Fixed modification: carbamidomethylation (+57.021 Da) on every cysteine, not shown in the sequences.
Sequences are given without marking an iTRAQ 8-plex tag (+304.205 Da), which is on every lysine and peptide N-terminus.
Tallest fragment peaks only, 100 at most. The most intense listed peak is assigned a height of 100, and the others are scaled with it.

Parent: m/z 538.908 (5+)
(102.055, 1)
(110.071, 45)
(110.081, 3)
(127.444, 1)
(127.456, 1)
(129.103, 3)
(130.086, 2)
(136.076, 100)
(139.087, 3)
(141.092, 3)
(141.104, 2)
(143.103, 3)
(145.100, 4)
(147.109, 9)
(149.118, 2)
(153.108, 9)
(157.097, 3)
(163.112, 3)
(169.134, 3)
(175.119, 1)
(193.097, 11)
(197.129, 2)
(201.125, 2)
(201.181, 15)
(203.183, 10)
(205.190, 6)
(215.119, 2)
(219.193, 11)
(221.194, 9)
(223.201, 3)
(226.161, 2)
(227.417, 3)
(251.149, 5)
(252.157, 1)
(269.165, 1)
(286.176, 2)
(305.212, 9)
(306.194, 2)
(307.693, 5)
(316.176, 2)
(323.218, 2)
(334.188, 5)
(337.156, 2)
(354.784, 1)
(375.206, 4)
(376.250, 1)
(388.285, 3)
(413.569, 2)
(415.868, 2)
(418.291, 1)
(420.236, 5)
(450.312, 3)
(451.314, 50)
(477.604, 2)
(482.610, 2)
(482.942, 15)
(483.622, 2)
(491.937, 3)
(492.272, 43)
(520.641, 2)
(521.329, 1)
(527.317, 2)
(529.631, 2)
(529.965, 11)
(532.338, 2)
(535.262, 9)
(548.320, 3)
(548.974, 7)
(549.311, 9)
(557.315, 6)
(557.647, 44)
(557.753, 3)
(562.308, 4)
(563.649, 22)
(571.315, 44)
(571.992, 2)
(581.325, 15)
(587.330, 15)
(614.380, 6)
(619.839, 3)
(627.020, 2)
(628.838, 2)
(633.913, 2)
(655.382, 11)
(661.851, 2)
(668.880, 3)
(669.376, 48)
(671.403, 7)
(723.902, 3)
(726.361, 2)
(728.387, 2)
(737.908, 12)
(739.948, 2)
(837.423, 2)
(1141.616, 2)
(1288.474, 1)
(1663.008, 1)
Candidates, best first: {"DDSSKPVHLTAFLGYK": "99%"}
Modified residues: only the fixed ones; Molecular formula: C102[13C]21H196N29[15N]3O34; Theoretical neutral mass: 2689.5207 Da; Explained intensity: 60%; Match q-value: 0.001
Explained peaks:
- imm. H, 110.071
- imm. Y, 136.076
- internal PV-CO, 169.134
- internal PV, 197.129
- y1++, 226.161
- internal HL, 251.149
- internal LTA, 286.176
- intact tag, 305.212
- y2++, 307.693
- internal PVH, 334.188
- b1, 420.236
- y1, 451.314
- b8+++, 492.272
- b9+++, 529.965
- b2, 535.262
- b5-H2O++, 562.308
- b10+++, 563.649
- b5++, 571.315
- b11+++, 587.330
- y2, 614.380
- b6++, 619.839
- y9-NH3++, 668.880
- b7++, 669.376
- y3, 671.403
- b8++, 737.908
- b5, 1141.616

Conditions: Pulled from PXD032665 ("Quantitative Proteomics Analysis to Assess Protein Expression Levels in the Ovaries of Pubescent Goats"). The material is from Capra hircus. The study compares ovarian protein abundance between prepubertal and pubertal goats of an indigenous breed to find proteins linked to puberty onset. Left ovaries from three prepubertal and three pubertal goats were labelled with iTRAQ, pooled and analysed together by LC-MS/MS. Experimental condition: strain: Anhui white goat; material: ovary; itraq mix: prepubertal and pubertal ovaries. The digest was prepared with trypsin. Data acquired on Q Exactive HF.